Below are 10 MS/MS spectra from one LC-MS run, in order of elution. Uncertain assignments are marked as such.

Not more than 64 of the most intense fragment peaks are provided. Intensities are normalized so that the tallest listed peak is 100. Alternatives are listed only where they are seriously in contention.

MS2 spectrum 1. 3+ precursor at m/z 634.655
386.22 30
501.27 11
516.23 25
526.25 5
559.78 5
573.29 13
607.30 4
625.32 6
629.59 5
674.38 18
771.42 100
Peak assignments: 674.38 [y6], 771.42 [y7 +P], 386.22 [y7^2+], 516.23 [b9^2+], 526.25 [int(PPTET)], 625.32 [int(PPTETV)]
Putative IDs:
* M(ox)HSKFPASEVPPTETVK at M+1 - low, 60%
* anything else - low, 40%
Measured neutral mass: 1900.943 Da (M+1 peak)

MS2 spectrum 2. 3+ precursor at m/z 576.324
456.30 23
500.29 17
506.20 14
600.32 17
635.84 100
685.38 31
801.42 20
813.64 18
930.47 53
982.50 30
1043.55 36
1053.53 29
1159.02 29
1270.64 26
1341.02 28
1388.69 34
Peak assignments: 801.42 [y7], 930.47 [y8 +E], 1043.55 [y9 +L], 600.32 [y11^2+ +GV], 635.84 [y12^2+ +A], 685.38 [y13^2+ +V]
Putative IDs:
* IDKVAGVLETNRPDAK at M+1 - high, 90%
Backbone bonds with an ion: 6 of 15
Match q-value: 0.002
Measured neutral mass: 1725.950 Da (M+1 peak)
Stretches of unproven order: I1-K3, G6-V7, T10-K16

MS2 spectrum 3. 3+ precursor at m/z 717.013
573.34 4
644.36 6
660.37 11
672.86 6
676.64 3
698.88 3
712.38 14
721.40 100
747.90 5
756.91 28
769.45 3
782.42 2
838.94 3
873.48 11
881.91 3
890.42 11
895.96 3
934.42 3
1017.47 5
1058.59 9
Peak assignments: 573.34 [y5], 660.37 [y6 +S], 873.48 [y8 +NV], 1058.59 [y9 +K(cam)], 644.36 [y11^2+ +TQ], 672.86 [y12^2+ +G], 721.40 [y13^2+ +P], 756.91 [y14^2+ +A], 895.96 [y16^2+ +DY], 712.38 [y13-H2O^2+]
Putative IDs:
* GGDEDYAPGTQK(cam)NVSGEVIR - low, 40%
* anything else - low, 60%
Measured neutral mass: 2148.017 Da

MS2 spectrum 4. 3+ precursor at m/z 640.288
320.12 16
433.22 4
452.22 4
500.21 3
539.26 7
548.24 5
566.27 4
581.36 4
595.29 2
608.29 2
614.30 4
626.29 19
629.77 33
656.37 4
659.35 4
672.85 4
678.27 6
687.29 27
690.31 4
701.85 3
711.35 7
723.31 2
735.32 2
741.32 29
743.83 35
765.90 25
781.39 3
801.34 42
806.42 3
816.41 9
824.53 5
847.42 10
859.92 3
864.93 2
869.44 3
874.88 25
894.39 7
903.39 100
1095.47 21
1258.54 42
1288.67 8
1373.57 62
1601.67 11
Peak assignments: 452.22 [y3 +YNR], 539.26 [y4 +S], 626.29 [y5 +S], 741.32 [y6 +D], 1095.47 [y9 +D(-h2o)EK], 548.24 [y9^2+], 1258.54 [y10 +Y], 629.77 [y10^2+], 1373.57 [y11 +D], 687.29 [y11^2+], 743.83 [y12^2+ +L], 1601.67 [y13 +D], 801.34 [y13^2+], 874.88 [y14^2+ +F], 903.39 [y15^2+ +G], 433.22 [b4], 723.31 [y6-H2O], 678.27 [y11-H2O^2+], 735.32 [y12-NH3^2+], 894.39 [y15-H2O^2+]
Putative IDs:
* IGFDLDYD(-h2o)EKDSSYNR - low, 60%
* IGFDLDYDE(-h2o)KDSSYNR - very low, 25%
* anything else - very low, 15%
These differ only in where the modification sits.
Measured neutral mass: 1917.842 Da

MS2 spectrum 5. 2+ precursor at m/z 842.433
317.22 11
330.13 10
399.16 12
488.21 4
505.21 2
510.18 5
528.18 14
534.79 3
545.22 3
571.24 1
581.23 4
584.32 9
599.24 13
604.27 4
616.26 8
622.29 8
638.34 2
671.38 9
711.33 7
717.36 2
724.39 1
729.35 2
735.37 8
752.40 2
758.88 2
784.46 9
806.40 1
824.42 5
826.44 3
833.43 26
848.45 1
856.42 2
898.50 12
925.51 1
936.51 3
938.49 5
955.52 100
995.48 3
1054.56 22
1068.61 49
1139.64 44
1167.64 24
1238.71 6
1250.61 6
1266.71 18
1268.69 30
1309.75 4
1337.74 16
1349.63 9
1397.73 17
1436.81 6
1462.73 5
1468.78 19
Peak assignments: 317.22 [y3 +IGK], 671.38 [y7], 784.46 [y8 +L], 898.50 [y9 +N], 955.52 [y10 +G], 1068.61 [y11 +I], 1139.64 [y12 +A], 1268.69 [y13 +E], 1397.73 [y14 +E], 1468.78 [y15 +A], 545.22 [b5], 616.26 [b6 +A], 729.35 [b7 +I], 938.49 [y10-NH3], 599.24 [b6-NH3], 711.33 [b7-H2O], 995.48 [b10-H2O], 1349.63 [b14-H2O], 1462.73 [b15-H2O], 833.43 [precursor-H2O^2+], 330.13 [int(AEE)]
Putative IDs:
* QSAEEAIGNLN(-nh3)GTVIGK - moderate, 70%
* anything else - very low, 30%
Measured neutral mass: 1682.851 Da

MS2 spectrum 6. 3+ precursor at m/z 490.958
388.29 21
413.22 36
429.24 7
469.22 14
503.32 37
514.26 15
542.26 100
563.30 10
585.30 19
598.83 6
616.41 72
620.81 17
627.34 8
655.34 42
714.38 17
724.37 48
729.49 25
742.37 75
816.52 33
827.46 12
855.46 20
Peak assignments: 388.29 [y3 +LKK], 503.32 [y4 +D], 616.41 [y5 +I], 729.49 [y6 +I], 816.52 [y7 +S], 413.22 [b3 +(fo)-RLD], 542.26 [b4 +E], 655.34 [b5 +L], 742.37 [b6 +S], 855.46 [b7 +I], 598.83 [b10^2+ +IDL], 724.37 [b6-H2O], 627.34 [a5], 714.38 [a6], 827.46 [a7], 429.24 [int(SIID)]
Putative IDs:
* (fo)-RLDELSIIDLKK - high, 85%
* anything else - very low, 15%
Backbone bonds with an ion: 8 of 11
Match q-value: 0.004
Measured neutral mass: 1469.852 Da
Stretches of unproven order: R1-D3

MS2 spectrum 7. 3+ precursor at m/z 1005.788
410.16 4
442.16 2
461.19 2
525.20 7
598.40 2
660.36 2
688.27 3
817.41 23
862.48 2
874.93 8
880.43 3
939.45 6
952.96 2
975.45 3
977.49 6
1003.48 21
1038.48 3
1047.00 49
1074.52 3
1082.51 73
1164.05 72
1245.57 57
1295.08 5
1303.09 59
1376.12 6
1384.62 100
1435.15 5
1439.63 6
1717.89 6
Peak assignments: 977.49 [y8], 817.41 [y13^2+], 874.93 [y14^2+ +D], 939.45 [y15^2+ +E], 1003.48 [y17^2+ +GA], 1047.00 [y18^2+ +S], 1082.51 [y19^2+ +A], 1164.05 [y20^2+ +Y], 1245.57 [y21^2+ +Y], 1303.09 [y22^2+ +D], 1384.62 [y23^2+ +Y], 525.20 [b4], 688.27 [b5 +Y], 1038.48 [y18-NH3^2+], 442.16 [int(YDY)]
Putative IDs:
* M(ox)VYDYYASGAEDQWTLQENRNAFAR at M+1 - high, 90%
Backbone bonds with an ion: 11 of 24
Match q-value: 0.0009
Measured neutral mass: 3014.342 Da (M+1 peak)
Stretches of unproven order: M1-V2, G9-A10, Q13-Q17, E18-R25

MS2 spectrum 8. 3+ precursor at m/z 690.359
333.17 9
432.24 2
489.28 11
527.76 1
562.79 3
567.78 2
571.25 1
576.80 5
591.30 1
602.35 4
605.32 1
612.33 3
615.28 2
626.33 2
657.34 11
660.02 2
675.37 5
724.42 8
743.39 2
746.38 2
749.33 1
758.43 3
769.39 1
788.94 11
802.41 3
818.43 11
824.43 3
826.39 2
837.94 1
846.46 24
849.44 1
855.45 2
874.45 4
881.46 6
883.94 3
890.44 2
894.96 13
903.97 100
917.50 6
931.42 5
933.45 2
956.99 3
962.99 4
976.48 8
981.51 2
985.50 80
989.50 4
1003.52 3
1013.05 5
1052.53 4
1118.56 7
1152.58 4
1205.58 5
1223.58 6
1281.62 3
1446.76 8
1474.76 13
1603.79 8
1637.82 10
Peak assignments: 432.24 [y3 +VE(cam)K], 602.35 [y5 +LG], 818.43 [y7 +ES], 917.50 [y8 +V], 724.42 [y12^2+], 788.94 [y13^2+ +E], 846.46 [y14^2+ +D], 903.97 [y15^2+ +D], 985.50 [y16^2+ +Y], 1152.58 [b9], 576.80 [b9^2+], 626.33 [b10^2+ +V], 1637.82 [b14], 837.94 [y14-NH3^2+], 894.96 [y15-H2O^2+], 976.48 [y16-H2O^2+], 567.78 [b9-H2O^2+]
Putative IDs:
* VYDDEVRKFVESLGVE(cam)K - low, 45%
* VYDDEVRKFVE(cam)SLGVEK - very low, 15%
* VYDDEVRKFVESLGVEK(cam) - very low, 10%
* anything else - very low, 30%
These differ only in where the modification sits.
Measured neutral mass: 2068.055 Da

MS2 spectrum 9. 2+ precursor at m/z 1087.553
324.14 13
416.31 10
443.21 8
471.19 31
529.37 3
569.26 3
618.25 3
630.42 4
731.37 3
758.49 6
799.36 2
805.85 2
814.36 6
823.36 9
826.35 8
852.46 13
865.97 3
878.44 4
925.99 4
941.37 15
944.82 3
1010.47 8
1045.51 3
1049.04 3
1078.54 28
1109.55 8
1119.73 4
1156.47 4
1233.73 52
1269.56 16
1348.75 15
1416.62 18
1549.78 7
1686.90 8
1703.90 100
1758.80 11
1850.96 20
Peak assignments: 529.37 [y5], 630.42 [y6 +T], 758.49 [y7 +Q], 1233.73 [y12], 1348.75 [y13 +N(deam)], 1703.90 [y17], 852.46 [y17^2+], 1850.96 [y18 +F], 925.99 [y18^2+], 471.19 [b4], 826.35 [b8], 941.37 [b9 +N(deam)], 1156.47 [b12 +GTG], 1269.56 [b13 +L], 1416.62 [b14 +F], 823.36 [b16^2+ +QT], 1758.80 [b17 +I], 814.36 [b16-H2O^2+], 1078.54 [precursor-H2O^2+]
Putative IDs:
* HADFPGSNN(deam)GTGLFQTIVGLK - very high, 99%
Backbone bonds with an ion: 10 of 20
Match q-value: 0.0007
Measured neutral mass: 2173.091 Da
Stretches of unproven order: H1-D3, P5-N8, G10-G12, V18-K21

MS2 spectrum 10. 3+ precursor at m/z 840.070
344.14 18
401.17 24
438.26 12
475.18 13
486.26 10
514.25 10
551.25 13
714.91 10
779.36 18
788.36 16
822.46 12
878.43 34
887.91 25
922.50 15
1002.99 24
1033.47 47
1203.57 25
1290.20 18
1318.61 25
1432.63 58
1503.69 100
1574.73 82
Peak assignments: 1033.47 [y7], 1203.57 [y9 +GI], 1318.61 [y10 +D], 1432.63 [y11 +N], 1503.69 [y12 +A], 1574.73 [y13 +A], 887.91 [y15^2+ +SL], 1002.99 [y17^2+ +MV], 401.17 [b4], 514.25 [b5 +I], 779.36 [y13-NH3^2+], 486.26 [a5]
Putative IDs:
* GIDDIMVSLAANDGIDW(diox)FDYKK - very low, 35%
* anything else - moderate, 65%
Measured neutral mass: 2517.188 Da

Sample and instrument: Organism of origin: Arabidopsis thaliana. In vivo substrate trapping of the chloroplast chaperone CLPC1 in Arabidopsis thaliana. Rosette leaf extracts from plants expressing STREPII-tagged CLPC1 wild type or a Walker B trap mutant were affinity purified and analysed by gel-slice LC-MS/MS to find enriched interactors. The sample was digested using trypsin. Instrument used: Q Exactive.